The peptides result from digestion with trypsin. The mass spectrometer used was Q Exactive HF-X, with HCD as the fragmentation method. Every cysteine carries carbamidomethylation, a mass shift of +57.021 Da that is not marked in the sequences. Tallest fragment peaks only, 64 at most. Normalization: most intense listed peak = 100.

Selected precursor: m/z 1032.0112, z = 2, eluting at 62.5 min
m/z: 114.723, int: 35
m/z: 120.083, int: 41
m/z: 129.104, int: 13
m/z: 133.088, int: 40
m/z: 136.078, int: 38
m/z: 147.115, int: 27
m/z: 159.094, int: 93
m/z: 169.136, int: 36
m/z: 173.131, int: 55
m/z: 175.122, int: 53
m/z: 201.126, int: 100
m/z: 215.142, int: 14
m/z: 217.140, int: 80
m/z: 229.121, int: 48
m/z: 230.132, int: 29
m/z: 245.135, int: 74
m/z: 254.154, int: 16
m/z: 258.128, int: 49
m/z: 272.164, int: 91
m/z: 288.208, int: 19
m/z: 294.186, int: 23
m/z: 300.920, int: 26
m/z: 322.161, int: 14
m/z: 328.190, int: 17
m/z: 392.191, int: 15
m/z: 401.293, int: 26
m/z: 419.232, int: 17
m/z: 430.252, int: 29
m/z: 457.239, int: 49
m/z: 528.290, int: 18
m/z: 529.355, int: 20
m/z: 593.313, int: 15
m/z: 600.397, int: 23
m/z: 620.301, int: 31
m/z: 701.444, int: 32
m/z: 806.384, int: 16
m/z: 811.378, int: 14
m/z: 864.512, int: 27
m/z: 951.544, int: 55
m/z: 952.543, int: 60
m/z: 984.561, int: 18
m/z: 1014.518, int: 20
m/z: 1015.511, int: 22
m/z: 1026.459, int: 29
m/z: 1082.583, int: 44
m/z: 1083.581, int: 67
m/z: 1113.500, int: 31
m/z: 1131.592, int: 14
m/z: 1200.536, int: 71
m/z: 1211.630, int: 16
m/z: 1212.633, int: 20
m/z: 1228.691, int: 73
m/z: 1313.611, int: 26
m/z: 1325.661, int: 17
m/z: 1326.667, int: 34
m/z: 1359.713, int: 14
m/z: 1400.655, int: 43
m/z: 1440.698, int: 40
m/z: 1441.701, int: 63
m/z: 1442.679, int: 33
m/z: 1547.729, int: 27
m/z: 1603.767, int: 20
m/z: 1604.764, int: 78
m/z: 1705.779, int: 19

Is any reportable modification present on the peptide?
The answer is no.

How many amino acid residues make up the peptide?
18 residues in total.

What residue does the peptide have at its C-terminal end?
That is lysine (K).

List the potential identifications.
IMLGTFSLSSGYYDAYFK
P(correct): 0.99
Could also be: none

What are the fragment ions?
y1 = 147.115 | y2 = 294.186 | y4 = 528.290 | y6 = 806.384 | y8 = 1026.459 | y9 = 1113.500 | y10 = 1200.536 | y11 = 1313.611 | y12 = 1400.655 | y13 = 1547.729 | y15 = 1705.779 | b2 = 245.135 | y1-H2O = 129.104 | a2 = 217.140 | LGTF internal = 419.232 | imm. F = 120.083 | imm. Y = 136.078
Looks chimeric with: TVAWYDNEMSYTAQLIR (2+, m/z 1031.00): y1 = 175.122 | b2 = 201.126 | b3 = 272.164 | y2 = 288.208 | y3 = 401.293 | y4 = 529.355 | y6 = 701.444 | y8 = 951.544 | y9 = 1082.583 | y10 = 1211.630 | y11 = 1325.661 | y12 = 1440.698 | y13 = 1603.767